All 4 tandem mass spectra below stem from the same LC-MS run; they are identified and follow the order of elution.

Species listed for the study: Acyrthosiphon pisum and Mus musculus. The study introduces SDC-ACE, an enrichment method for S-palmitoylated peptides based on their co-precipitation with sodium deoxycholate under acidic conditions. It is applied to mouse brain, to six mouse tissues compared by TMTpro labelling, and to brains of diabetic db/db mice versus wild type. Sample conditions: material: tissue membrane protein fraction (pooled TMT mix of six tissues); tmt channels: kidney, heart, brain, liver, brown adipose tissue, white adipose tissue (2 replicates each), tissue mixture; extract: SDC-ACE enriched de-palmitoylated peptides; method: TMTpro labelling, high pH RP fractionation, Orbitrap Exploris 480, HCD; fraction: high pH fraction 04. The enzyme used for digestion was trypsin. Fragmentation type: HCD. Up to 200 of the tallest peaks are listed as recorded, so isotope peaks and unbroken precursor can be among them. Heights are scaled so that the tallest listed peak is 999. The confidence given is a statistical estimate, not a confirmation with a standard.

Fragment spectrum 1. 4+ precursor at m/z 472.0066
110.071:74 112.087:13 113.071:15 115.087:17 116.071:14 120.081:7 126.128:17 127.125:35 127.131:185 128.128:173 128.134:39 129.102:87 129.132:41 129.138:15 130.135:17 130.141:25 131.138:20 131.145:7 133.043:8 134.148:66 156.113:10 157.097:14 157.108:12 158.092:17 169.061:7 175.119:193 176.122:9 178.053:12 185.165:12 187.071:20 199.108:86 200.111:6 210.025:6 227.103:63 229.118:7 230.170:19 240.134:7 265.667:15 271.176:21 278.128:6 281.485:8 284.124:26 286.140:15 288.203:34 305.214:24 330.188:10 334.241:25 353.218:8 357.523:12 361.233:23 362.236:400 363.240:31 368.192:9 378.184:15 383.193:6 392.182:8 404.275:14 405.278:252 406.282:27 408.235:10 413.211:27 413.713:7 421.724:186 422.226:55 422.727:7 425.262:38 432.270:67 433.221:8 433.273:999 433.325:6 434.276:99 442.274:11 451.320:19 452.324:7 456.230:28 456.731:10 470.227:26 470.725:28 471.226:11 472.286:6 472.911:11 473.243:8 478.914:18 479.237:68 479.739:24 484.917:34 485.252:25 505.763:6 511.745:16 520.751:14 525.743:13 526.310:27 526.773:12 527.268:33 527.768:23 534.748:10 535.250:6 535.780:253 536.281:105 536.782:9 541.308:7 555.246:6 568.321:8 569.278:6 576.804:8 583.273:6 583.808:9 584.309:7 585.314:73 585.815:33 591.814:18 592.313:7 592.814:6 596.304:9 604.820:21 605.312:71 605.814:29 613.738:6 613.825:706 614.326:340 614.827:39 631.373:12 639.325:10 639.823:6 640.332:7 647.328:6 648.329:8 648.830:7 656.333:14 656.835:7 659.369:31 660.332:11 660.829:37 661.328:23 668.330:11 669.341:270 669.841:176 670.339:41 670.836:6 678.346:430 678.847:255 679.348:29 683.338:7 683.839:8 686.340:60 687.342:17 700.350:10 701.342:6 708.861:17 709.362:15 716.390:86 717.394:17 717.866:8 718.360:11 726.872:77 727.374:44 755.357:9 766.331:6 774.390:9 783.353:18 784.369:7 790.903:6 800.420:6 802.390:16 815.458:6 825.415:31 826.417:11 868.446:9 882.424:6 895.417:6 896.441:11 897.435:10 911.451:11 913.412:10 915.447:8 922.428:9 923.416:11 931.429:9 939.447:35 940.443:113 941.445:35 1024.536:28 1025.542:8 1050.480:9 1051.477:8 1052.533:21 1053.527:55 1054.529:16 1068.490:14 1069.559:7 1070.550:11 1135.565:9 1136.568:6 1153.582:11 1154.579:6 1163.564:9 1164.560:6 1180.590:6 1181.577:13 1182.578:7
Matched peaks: 175.119 [y1+], 288.203 [y2+], 425.262 [y3+], 526.310 [y4+], 686.340 [y5+], 421.724 [y6++], 281.485 [y6+++], 479.237 [y7++], 1070.550 [y8+], 535.780 [y8++], 357.523 [y8+++], 585.314 [y9++], 613.825 [y10++], 678.346 [y11++], 726.872 [y12++], 484.917 [y12+++], 362.236 [b1+], 433.273 [b2+], 659.369 [b4+], 716.390 [b5+], 815.458 [b6+], 157.108 [y1-H2O+], 158.092 [y1-NH3+], 271.176 [y2-NH3+], 408.235 [y3-NH3+], 668.330 [y5-H2O+], 825.415 [y6-NH3+], 413.211 [y6-NH3++], 940.443 [y7-NH3+], 1052.533 [y8-H2O+], 1053.527 [y8-NH3+], 526.773 [y8-H2O++], 527.268 [y8-NH3++], 576.804 [y9-NH3++], 604.820 [y10-H2O++], 605.312 [y10-NH3++], 669.341 [y11-H2O++], 717.866 [y12-H2O++], 718.360 [y12-NH3++], 334.241 [a1+], 405.278 [a2+], 631.373 [a4+], 129.102 [internal GV-CO], 157.097 [internal GV], 169.061 [internal EG-H2O], 187.071 [internal EG], 199.108 [internal PE-CO], 227.103 [internal PE], 229.118 [internal ID], 284.124 [internal PEG], 286.140 [internal EGV], 383.193 [internal PEGV], 555.246 [internal RC[Carbamidomethyl]TH], 110.071 [imm. H], 112.087 [imm. R-NH3], 133.043 [imm. C(cam)], 305.214 [tag ion], 126.128 [reporter], 127.125 [reporter], 127.131 [reporter], 128.128 [reporter], 128.134 [reporter], 129.132 [reporter], 129.138 [reporter], 130.135 [reporter], 130.141 [reporter], 131.138 [reporter], 131.145 [reporter], 134.148 [reporter], 176.122 [y1+ 13C], 200.111 [internal PE-CO 13C], 363.240 [b1+ 13C], 406.282 [a2+ 13C], 413.713 [y6-NH3++ 13C], 422.226 [y6++ 13C], 422.727 [y6++ 13C2], 434.276 [b2+ 13C], 479.739 [y7++ 13C], 485.252 [y12+++ 13C], 527.768 [y8-NH3++ 13C], 536.281 [y8++ 13C], 536.782 [y8++ 13C2], 585.815 [y9++ 13C], 605.814 [y10-NH3++ 13C], 614.326 [y10++ 13C], 614.827 [y10++ 13C2], 669.841 [y11-H2O++ 13C], 670.339 [y11-H2O++ 13C2], 670.836 [y11-H2O++ 13C3], 678.847 [y11++ 13C], 679.348 [y11++ 13C2], 687.342 [y5+ 13C], 717.394 [b5+ 13C], 727.374 [y12++ 13C], 826.417 [y6-NH3+ 13C], 941.445 [y7-NH3+ 13C], 1054.529 [y8-NH3+ 13C]
Leading candidate: [TMTpro]-GAPEGVIDRC[Carbamidomethyl]THIR 99%

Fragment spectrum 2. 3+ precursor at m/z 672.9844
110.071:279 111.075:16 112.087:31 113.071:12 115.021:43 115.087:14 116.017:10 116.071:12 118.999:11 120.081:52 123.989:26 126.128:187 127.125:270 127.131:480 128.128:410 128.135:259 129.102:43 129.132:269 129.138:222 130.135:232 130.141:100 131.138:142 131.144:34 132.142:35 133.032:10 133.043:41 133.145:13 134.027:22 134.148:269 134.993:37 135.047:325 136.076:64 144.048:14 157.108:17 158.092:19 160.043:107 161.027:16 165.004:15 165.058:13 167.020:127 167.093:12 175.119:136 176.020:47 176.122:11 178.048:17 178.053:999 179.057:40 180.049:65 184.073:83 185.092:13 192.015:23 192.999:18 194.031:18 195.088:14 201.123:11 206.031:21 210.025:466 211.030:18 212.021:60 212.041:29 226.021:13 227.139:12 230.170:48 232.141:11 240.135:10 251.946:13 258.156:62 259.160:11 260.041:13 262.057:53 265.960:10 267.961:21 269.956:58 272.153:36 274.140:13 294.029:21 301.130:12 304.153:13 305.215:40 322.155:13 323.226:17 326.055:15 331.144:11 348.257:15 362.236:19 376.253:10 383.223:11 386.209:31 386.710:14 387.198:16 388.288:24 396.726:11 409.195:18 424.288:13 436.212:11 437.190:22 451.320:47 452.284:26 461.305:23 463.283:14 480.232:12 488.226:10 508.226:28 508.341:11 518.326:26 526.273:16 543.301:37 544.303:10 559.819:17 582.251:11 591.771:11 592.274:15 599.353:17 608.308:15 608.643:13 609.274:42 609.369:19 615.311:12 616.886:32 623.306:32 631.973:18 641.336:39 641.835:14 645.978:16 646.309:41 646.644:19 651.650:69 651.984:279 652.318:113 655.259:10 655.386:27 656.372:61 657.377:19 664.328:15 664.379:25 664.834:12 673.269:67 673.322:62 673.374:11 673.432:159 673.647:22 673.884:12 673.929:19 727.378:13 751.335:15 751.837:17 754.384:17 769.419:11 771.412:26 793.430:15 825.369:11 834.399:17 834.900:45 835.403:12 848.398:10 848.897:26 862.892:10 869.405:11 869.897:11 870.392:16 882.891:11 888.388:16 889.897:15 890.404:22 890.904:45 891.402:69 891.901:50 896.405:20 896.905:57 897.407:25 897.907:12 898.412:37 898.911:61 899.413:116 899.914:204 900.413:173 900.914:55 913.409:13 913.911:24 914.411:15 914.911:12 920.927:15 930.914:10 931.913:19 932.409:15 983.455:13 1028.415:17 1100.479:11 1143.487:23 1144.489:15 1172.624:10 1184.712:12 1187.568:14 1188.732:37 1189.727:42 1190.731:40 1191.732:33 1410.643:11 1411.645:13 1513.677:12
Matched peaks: 175.119 [y1+], 322.155 [y2+], 304.153 [y4++], 452.284 [b1+], 599.353 [b2+], 656.372 [b3+], 793.430 [b4+], 591.771 [b7++], 1410.643 [b9+], 848.398 [b11++], 157.108 [y1-H2O+], 158.092 [y1-NH3+], 258.156 [y2-CH4SO+], 387.198 [y3-CH4SO+], 543.301 [y4-CH4SO+], 272.153 [y4-CH4SO++], 771.412 [y6-CH4SO+], 913.409 [b12-NH3++], 424.288 [a1+], 651.650 [precursor-CH4SO+++], 110.071 [imm. H], 112.087 [imm. R-NH3], 120.081 [imm. F], 133.043 [imm. C(cam)], 305.215 [tag ion], 126.128 [reporter], 127.125 [reporter], 127.131 [reporter], 128.128 [reporter], 128.135 [reporter], 129.132 [reporter], 129.138 [reporter], 130.135 [reporter], 130.141 [reporter], 131.138 [reporter], 131.144 [reporter], 132.142 [reporter], 133.145 [reporter], 134.148 [reporter], 111.075 [imm. H 13C], 176.122 [y1+ 13C], 259.160 [y2-CH4SO+ 13C], 544.303 [y4-CH4SO+ 13C], 592.274 [b7++ 13C], 657.377 [b3+ 13C], 913.911 [b12-NH3++ 13C], 914.411 [b12-NH3++ 13C2], 914.911 [b12-NH3++ 13C3], 1411.645 [b9+ 13C]
Leading candidate: [TMTpro]-FFGHC[Carbamidomethyl]NDLDREM[Oxidation]R 90%

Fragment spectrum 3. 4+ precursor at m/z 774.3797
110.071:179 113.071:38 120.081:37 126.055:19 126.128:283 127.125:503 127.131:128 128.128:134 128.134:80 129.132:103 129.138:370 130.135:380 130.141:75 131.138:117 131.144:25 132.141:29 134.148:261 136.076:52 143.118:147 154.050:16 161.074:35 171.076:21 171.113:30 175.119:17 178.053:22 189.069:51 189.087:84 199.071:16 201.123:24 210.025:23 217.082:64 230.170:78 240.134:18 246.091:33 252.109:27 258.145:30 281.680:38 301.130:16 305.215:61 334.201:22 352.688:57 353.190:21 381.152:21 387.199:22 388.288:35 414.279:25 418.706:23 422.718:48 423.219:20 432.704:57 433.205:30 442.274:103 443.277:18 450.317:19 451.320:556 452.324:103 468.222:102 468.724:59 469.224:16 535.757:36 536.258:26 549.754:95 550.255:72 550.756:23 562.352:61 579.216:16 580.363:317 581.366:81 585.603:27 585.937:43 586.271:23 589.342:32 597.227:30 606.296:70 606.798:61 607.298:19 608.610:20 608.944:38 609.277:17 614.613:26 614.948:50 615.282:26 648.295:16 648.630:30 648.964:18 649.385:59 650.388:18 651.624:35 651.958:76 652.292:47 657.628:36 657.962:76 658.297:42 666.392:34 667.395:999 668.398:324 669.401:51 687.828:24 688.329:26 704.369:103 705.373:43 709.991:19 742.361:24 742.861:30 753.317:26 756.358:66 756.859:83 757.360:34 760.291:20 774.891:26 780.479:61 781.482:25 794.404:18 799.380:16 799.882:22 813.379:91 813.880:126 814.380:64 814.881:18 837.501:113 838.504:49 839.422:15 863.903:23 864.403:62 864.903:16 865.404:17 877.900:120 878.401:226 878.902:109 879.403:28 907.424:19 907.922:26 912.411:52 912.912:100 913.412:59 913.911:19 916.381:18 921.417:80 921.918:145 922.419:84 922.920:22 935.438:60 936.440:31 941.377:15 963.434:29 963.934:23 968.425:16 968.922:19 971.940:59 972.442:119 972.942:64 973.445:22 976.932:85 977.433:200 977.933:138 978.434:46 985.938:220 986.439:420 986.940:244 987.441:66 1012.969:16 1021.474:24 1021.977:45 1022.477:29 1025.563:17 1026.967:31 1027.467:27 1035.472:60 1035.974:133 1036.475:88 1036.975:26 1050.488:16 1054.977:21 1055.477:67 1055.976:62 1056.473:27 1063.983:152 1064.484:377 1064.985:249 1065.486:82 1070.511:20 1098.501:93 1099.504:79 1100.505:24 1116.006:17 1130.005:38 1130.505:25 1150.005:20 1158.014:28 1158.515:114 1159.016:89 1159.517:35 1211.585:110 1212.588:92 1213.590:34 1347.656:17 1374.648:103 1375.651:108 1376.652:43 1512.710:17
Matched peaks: 451.320 [y1+], 580.363 [y2+], 667.395 [y3+], 334.201 [y3++], 780.479 [y4+], 837.501 [y5+], 1025.563 [y7+], 442.274 [b1+], 589.342 [b2+], 704.369 [b3+], 352.688 [b3++], 864.403 [b4+], 432.704 [b4++], 935.438 [b5+], 468.222 [b5++], 1098.501 [b6+], 549.754 [b6++], 1211.585 [b7+], 606.296 [b7++], 1374.648 [b8+], 687.828 [b8++], 756.358 [b9++], 813.379 [b10++], 877.900 [b11++], 585.603 [b11+++], 921.417 [b12++], 614.613 [b12+++], 985.938 [b13++], 657.628 [b13+++], 1035.472 [b14++], 1063.983 [b15++], 1158.014 [b17++], 562.352 [y2-H2O+], 281.680 [y2-H2O++], 649.385 [y3-H2O+], 912.411 [b12-H2O++], 912.912 [b12-NH3++], 976.932 [b13-H2O++], 977.433 [b13-NH3++], 1026.967 [b14-NH3++], 1054.977 [b15-H2O++], 1055.477 [b15-NH3++], 414.279 [a1+], 1070.511 [a6+], 143.118 [internal GI-CO], 161.074 [internal GM-CO], 171.113 [internal GI], 189.069 [internal GM], 189.087 [internal ES-CO], 199.071 [internal ES-H2O], 201.123 [internal IS], 217.082 [internal ES], 240.134 [internal GIS-H2O], 246.091 [internal GMG], 252.109 [internal HN], 258.145 [internal GIS], 301.130 [internal YH], 381.152 [internal HNE], 110.071 [imm. H], 120.081 [imm. F], 136.076 [imm. Y], 305.215 [tag ion], 126.128 [reporter], 127.125 [reporter], 127.131 [reporter], 128.128 [reporter], 128.134 [reporter], 129.132 [reporter], 129.138 [reporter], 130.135 [reporter], 130.141 [reporter], 131.138 [reporter], 131.144 [reporter], 132.141 [reporter], 134.148 [reporter], 353.190 [b3++ 13C], 433.205 [b4++ 13C], 443.277 [b1+ 13C], 452.324 [y1+ 13C], 468.724 [b5++ 13C], 469.224 [b5++ 13C2], 550.255 [b6++ 13C], 550.756 [b6++ 13C2], 581.366 [y2+ 13C], 585.937 [b11+++ 13C], 586.271 [b11+++ 13C2], 606.798 [b7++ 13C], 607.298 [b7++ 13C2], 614.948 [b12+++ 13C], 615.282 [b12+++ 13C2], 650.388 [y3-H2O+ 13C], 657.962 [b13+++ 13C], 658.297 [b13+++ 13C2], 668.398 [y3+ 13C], 669.401 [y3+ 13C2], 688.329 [b8++ 13C], 705.373 [b3+ 13C], 756.859 [b9++ 13C], 757.360 [b9++ 13C2], 781.482 [y4+ 13C], 813.880 [b10++ 13C], 814.380 [b10++ 13C2], 814.881 [b10++ 13C3], 838.504 [y5+ 13C], 865.404 [b4+ 13C], 878.401 [b11++ 13C], 878.902 [b11++ 13C2], 879.403 [b11++ 13C3], 913.412 [b12-NH3++ 13C], 913.911 [b12-NH3++ 13C2], 921.918 [b12++ 13C], 922.419 [b12++ 13C2], 922.920 [b12++ 13C3], 936.440 [b5+ 13C], 977.933 [b13-NH3++ 13C], 978.434 [b13-NH3++ 13C2], 986.439 [b13++ 13C], 986.940 [b13++ 13C2], 987.441 [b13++ 13C3], 1027.467 [b14-NH3++ 13C], 1035.974 [b14++ 13C], 1036.475 [b14++ 13C2], 1036.975 [b14++ 13C3], 1055.976 [b15-NH3++ 13C], 1056.473 [b15-NH3++ 13C2], 1064.484 [b15++ 13C], 1064.985 [b15++ 13C2], 1065.486 [b15++ 13C3], 1099.504 [b6+ 13C], 1100.505 [b6+ 13C2], 1212.588 [b7+ 13C], 1213.590 [b7+ 13C2], 1375.651 [b8+ 13C], 1376.652 [b8+ 13C2]
Leading candidate: [TMTpro]-HFDC[Carbamidomethyl]AYLYHNESEVGMGISEK[TMTpro] 99%

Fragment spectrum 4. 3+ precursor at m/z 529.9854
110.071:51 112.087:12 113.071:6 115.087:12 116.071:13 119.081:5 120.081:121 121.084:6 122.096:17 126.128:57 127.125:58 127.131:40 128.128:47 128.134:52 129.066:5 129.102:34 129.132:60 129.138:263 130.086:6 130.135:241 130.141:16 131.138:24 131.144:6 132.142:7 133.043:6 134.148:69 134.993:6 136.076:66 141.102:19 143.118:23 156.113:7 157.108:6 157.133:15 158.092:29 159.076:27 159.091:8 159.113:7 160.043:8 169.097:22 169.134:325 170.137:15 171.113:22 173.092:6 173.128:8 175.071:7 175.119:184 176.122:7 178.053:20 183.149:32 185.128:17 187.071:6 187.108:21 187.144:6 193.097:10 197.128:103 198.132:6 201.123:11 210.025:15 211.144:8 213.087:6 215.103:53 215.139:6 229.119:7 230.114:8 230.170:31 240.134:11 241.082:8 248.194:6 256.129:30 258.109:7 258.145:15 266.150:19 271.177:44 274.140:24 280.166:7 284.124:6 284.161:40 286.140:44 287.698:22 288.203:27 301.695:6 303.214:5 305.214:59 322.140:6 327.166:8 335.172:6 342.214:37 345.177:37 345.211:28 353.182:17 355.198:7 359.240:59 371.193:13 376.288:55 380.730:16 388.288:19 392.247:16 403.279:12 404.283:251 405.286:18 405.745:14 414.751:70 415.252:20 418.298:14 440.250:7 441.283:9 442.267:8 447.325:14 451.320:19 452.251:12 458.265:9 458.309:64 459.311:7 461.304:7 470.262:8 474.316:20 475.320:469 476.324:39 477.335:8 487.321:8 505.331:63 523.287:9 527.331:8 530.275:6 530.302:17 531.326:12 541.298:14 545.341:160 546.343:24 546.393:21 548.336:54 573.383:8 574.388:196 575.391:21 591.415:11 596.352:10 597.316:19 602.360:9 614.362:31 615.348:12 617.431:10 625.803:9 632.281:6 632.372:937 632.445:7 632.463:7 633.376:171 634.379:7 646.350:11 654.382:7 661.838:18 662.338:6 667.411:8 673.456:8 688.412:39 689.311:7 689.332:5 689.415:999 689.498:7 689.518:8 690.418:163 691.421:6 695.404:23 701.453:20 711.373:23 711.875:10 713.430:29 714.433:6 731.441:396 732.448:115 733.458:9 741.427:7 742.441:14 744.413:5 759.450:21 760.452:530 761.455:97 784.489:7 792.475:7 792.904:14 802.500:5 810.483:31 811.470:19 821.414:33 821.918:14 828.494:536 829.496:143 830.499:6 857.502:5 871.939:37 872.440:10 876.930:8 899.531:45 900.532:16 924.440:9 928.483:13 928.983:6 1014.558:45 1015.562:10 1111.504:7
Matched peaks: 175.119 [y1+], 288.203 [y2+], 359.240 [y3+], 458.309 [y4+], 545.341 [y5+], 632.372 [y6+], 731.441 [y7+], 828.494 [y8+], 414.751 [y8++], 899.531 [y9+], 1014.558 [y10+], 404.283 [b1+], 475.320 [b2+], 574.388 [b3+], 689.415 [b4+], 760.452 [b5+], 857.502 [b6+], 157.108 [y1-H2O+], 158.092 [y1-NH3+], 271.177 [y2-NH3+], 342.214 [y3-NH3+], 441.283 [y4-NH3+], 527.331 [y5-H2O+], 614.362 [y6-H2O+], 615.348 [y6-NH3+], 713.430 [y7-H2O+], 810.483 [y8-H2O+], 811.470 [y8-NH3+], 405.745 [y8-H2O++], 742.441 [b5-H2O+], 376.288 [a1+], 447.325 [a2+], 546.393 [a3+], 141.102 [internal AP-CO], 143.118 [internal AV-CO], 157.133 [internal AL-CO], 159.076 [internal DA-CO], 159.113 [internal VS-CO], 169.097 [internal AP], 169.134 [internal PV-CO], 171.113 [internal AV], 175.071 [internal SS], 185.128 [internal AL], 187.071 [internal DA], 187.108 [internal VS], 197.128 [internal PV], 215.103 [internal VD], 240.134 [internal SVA-H2O], 256.129 [internal VSS-H2O], 258.145 [internal SVA], 266.150 [internal PVS-H2O], 274.140 [internal VSS], 284.124 [internal DAP], 284.161 [internal PVS], 286.140 [internal AVD], 345.177 [internal SSVA], 355.198 [internal APVS], 371.193 [internal PVSS], 470.262 [internal PVSSV], 541.298 [internal PVSSVA], 112.087 [imm. R-NH3], 305.214 [tag ion], 126.128 [reporter], 127.125 [reporter], 127.131 [reporter], 128.128 [reporter], 128.134 [reporter], 129.132 [reporter], 129.138 [reporter], 130.135 [reporter], 130.141 [reporter], 131.138 [reporter], 131.144 [reporter], 132.142 [reporter], 134.148 [reporter], 170.137 [internal PV-CO 13C], 176.122 [y1+ 13C], 198.132 [internal PV 13C], 405.286 [b1+ 13C], 415.252 [y8++ 13C], 459.311 [y4+ 13C], 476.324 [b2+ 13C], 546.343 [y5+ 13C], 575.391 [b3+ 13C], 633.376 [y6+ 13C], 634.379 [y6+ 13C2], 690.418 [b4+ 13C], 691.421 [b4+ 13C2], 714.433 [y7-H2O+ 13C], 732.448 [y7+ 13C], 733.458 [y7+ 13C2], 761.455 [b5+ 13C], 829.496 [y8+ 13C], 830.499 [y8+ 13C2], 900.532 [y9+ 13C], 1015.562 [y10+ 13C]
Leading candidate: [TMTpro]-VAVDAPVSSVALR 99%